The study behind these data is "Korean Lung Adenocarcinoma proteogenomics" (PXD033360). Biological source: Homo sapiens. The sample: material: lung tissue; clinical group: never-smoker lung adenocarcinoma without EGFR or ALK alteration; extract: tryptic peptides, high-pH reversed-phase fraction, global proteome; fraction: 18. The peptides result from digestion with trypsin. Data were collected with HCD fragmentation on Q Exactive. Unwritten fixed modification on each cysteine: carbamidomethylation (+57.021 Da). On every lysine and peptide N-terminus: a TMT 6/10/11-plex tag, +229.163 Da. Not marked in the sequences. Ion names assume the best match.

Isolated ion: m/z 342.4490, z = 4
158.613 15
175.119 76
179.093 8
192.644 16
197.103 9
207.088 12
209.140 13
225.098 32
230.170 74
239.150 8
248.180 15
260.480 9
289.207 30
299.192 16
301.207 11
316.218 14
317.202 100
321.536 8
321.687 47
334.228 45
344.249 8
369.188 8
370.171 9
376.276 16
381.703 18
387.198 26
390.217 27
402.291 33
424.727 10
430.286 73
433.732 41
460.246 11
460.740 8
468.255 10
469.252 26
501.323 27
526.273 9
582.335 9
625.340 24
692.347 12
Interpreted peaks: {"y1": 175.119, "SH-CO internal": 197.103, "SH-H2O internal": 207.088, "SH internal": 225.098, "whole tag": 230.170, "y6(3+)": 260.480, "a1": 289.207, "b1": 317.202, "y5(2+)": 321.687, "y3-H2O": 369.188, "y3-NH3": 370.171, "y6-NH3(2+)": 381.703, "y3": 387.198, "y6(2+)": 390.217, "a2": 402.291, "y7-H2O(2+)": 424.727, "b2": 430.286, "y7(2+)": 433.732, "y8-H2O(2+)": 460.246, "y8-NH3(2+)": 460.740, "VRPD internal": 468.255, "y8(2+)": 469.252, "b3": 501.323, "y4-NH3": 526.273, "y5-NH3": 625.340}
Candidates, best first:
#1 SIASHVRPDR (near certain)
Share of listed intensity explained: 78%
Cleavages seen: 7 of 9
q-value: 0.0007
From protein: ATP-dependent RNA helicase DDX42 (DDX42, Q86XP3)
Residues: 423-432
Protein's organism: Homo sapiens
Neutral mass: 1365.767 Da
Order not fixed by the main ion series: V6-R7, P8-D9